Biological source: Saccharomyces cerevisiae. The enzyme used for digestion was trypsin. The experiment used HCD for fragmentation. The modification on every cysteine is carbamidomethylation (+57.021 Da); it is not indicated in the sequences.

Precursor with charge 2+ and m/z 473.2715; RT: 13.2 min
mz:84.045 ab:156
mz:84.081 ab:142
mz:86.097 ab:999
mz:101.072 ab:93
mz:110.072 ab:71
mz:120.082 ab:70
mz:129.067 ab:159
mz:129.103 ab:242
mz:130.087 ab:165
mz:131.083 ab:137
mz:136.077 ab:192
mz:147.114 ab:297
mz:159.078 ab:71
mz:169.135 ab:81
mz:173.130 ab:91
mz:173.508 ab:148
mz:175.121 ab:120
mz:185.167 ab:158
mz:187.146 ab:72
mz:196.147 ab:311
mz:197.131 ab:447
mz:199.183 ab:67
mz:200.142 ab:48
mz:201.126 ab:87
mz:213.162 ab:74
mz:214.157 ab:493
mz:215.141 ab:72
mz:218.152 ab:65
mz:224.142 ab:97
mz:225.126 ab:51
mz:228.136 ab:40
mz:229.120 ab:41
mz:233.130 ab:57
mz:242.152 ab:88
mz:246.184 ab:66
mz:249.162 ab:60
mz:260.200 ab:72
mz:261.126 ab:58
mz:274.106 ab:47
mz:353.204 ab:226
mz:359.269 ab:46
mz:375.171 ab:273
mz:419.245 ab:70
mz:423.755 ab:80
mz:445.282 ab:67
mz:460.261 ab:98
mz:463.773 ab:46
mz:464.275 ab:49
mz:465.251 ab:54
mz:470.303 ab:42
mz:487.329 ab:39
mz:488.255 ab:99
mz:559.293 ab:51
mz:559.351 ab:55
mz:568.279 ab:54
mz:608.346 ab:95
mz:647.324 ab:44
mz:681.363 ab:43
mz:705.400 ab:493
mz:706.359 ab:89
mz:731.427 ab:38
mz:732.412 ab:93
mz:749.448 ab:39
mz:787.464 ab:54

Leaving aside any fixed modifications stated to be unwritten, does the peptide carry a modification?
No.

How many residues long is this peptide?
It has 9 residues.

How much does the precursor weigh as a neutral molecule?
First m/z − 1.00728, then × 2: 944.528 Da.

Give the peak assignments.
y1 (147.114) | y5 (559.351) | y7 (787.464) | b2 (159.078) | b3 (274.106) | y1-H2O (129.103) | y1-NH3 (130.087) | a2 (131.083) | imm(K-NH3) (84.081) | imm(L/I) (86.097)

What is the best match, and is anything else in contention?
{"SADIILADK": "probable, 95%"}

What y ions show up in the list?
y1, y5 and y7.